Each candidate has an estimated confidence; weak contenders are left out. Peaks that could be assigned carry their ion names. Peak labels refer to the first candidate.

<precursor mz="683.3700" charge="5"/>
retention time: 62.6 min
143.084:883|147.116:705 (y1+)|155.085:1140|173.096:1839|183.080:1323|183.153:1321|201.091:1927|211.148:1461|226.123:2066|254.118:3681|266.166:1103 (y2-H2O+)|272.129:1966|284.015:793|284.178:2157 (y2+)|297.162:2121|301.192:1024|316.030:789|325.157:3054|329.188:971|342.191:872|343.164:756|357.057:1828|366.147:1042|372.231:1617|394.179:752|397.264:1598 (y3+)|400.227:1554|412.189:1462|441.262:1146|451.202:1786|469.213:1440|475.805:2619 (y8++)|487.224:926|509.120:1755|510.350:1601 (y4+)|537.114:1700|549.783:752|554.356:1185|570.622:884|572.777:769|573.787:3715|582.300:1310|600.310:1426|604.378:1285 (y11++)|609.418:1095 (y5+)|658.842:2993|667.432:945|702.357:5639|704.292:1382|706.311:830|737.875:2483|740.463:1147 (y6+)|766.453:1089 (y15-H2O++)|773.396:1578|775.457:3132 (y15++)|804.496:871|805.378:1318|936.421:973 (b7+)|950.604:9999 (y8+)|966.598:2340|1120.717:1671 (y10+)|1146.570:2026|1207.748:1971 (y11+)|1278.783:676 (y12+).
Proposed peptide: [+43.0058]-FGDHIHWRTLEDGKKEAAASGLPLMVIIHK
Estimated confidence: 90%
Elemental formula: C154H242N44O42S; Monoisotopic mass: 3411.7874 Da; Matched intensity: 30%; From protein: Thioredoxin domain-containing protein 12 (TXNDC12, O95881); Protein positions: 34-63; Taxon: Homo sapiens; Observed mass: 3411.814 Da

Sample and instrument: The analysed material came from Homo sapiens. Precursor fragmentation: HCD.